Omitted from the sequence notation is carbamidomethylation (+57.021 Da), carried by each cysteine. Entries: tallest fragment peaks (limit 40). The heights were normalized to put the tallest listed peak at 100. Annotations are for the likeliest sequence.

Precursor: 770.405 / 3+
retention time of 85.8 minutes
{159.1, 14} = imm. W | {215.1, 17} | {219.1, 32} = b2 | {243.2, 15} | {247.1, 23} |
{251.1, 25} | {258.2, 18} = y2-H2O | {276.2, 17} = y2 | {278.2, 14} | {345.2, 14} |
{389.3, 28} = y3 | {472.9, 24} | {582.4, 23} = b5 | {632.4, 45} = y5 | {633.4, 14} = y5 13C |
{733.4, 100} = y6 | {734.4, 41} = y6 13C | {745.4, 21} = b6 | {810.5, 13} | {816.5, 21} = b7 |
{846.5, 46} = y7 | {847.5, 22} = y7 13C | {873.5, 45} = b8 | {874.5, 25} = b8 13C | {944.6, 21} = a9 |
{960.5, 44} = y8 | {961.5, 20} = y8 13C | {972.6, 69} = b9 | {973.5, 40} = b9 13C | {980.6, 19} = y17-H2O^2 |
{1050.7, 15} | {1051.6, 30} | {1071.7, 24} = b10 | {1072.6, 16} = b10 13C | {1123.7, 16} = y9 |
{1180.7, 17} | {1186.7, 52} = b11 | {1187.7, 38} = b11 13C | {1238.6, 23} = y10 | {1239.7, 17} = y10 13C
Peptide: FALIHYAGVVDYNITGWLEK
Est. probability: 99%
Modifications: none | Molecular formula: C111H161N25O29 | Share of listed intensity explained: 82% | Cleavages seen: 14 of 19 | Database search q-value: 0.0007 | Protein's organism: Homo sapiens | Cleavage: one end was not made by the enzyme

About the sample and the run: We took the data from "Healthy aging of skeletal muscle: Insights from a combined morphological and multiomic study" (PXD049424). The sample comes from Homo sapiens. Sample conditions: material: skeletal muscle biopsy; clinical group: healthy (no neuromuscular disorder); extract: whole tissue protein lysate, tryptic digest. Digested with trypsin. Fragmentation: HCD; instrument: Orbitrap Fusion Lumos. MS2 resolution: low (0.5 m/z tolerance).